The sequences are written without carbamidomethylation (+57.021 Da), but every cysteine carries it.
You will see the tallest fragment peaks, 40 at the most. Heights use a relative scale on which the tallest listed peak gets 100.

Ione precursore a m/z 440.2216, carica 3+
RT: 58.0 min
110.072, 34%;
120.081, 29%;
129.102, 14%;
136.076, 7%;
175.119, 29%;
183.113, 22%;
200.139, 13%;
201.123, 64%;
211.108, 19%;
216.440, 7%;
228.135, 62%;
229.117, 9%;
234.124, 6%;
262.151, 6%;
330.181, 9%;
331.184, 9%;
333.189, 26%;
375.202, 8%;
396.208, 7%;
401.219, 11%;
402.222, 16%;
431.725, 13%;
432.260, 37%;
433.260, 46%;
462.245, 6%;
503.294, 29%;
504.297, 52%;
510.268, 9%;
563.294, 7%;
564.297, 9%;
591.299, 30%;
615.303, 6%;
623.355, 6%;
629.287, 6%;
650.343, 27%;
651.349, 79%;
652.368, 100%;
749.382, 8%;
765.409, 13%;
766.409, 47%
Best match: HGRPLEFFCR [0.75]
Observed mass: 1317.643 Da
Peak assignments:
mz,ion
175.12,y(1)+
629.29,y(4)+
591.30,y(9)++
110.07,immonium H
120.08,immonium F

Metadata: Species sampled: Mus musculus. Digestion protease: trypsin. Setup: Q Exactive HF-X, HCD.